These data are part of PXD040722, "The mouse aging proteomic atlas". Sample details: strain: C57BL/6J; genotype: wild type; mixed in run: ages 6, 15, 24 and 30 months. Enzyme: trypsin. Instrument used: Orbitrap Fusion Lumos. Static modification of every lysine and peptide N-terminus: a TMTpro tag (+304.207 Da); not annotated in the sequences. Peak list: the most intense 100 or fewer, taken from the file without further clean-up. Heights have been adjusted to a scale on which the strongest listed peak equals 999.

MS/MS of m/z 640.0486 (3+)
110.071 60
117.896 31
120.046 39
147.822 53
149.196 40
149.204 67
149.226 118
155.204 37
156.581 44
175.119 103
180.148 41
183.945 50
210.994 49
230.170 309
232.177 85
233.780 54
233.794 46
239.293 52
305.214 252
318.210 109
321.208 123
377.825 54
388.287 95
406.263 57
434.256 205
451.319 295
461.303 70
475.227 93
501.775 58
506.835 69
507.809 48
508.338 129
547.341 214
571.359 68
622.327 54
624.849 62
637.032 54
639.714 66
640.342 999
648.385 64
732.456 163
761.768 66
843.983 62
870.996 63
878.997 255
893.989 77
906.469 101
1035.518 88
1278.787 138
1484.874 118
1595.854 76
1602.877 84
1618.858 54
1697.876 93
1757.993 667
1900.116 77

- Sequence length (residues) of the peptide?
  Number of residues: 8.

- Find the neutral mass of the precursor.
  1917.124 Da, calculated as (m/z − 1.00728) × 3.

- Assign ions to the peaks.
  451.319 (y1) | 305.214 (tag ion) | 547.341 (b2) | 434.256 (b1) | 1484.874 (y7) | 906.469 (b5) | 1035.518 (b6) | 506.835 (y3++) | 571.359 (y4++) | 648.385 (b3) | 406.263 (a1)

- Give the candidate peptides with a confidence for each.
  - ELTEEEKK: 99%